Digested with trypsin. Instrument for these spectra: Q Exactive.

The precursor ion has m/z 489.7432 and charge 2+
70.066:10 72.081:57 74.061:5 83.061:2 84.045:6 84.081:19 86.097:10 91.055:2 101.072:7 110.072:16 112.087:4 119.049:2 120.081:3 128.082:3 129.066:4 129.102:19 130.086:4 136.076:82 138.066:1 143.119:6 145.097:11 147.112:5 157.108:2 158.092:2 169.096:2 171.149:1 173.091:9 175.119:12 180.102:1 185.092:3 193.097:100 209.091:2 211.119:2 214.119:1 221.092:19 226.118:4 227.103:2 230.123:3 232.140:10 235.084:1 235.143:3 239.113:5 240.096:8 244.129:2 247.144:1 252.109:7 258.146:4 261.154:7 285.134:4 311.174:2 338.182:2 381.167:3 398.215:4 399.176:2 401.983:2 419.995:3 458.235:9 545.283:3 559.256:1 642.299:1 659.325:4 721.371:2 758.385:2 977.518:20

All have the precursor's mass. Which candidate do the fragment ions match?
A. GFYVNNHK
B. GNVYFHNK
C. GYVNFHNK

Answer: C
Series b and y, matched ions: 2 for A, 4 for B and 7 for C.

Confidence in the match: almost certain
Labelled peaks:
ion	m/z
imm V	72.081
imm K-NH3	84.081
imm H	110.072
imm F	120.081
y1-H2O	129.102
y1-NH3	130.086
imm Y	136.076
y1	147.112
a2	193.097
VN internal	214.119
b2	221.092
y2-NH3	244.129
HN internal	252.109
y2	261.154
FH internal	285.134
y3	398.215
NFH internal	399.176
y4	545.283
y5-NH3	642.299
y5	659.325
y6	758.385